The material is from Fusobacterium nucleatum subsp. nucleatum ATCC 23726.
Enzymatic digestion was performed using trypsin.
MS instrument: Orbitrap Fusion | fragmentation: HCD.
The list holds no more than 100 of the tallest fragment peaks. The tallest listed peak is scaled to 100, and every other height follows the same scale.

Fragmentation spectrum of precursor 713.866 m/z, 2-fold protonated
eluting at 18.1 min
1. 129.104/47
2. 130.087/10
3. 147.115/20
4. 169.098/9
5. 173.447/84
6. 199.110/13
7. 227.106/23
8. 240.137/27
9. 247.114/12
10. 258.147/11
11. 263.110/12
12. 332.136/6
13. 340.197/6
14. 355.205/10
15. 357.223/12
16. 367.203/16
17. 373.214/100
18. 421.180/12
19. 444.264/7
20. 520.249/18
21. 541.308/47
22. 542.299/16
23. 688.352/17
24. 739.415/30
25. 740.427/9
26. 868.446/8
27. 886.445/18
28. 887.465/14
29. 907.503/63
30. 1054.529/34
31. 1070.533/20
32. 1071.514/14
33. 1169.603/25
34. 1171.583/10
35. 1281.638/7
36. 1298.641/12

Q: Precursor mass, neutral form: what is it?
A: 1425.717 Da; that is (m/z − 1.00728) times 2.

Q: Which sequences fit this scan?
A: KEVM(diox)PAPTPAPEK (0.90)

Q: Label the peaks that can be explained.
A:
129.104 y1-H2O
130.087 y1-NH3
147.115 y1
169.098 internal PA
199.110 internal PT
227.106 internal PE
240.137 b2-H2O
258.147 b2
263.110 internal VM(diox)
340.197 b3-NH3
355.205 y3-H2O
357.223 b3
367.203 internal PAPT
373.214 y3
520.249 b4
541.308 y5
688.352 b6
739.415 y7
868.446 b8-H2O
886.445 b8
907.503 y9
1054.529 b10
1070.533 y10
1169.603 y11
1281.638 y12-NH3
1298.641 y12

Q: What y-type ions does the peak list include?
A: y1, y3, y5, y7, y9, y10, y11 and y12.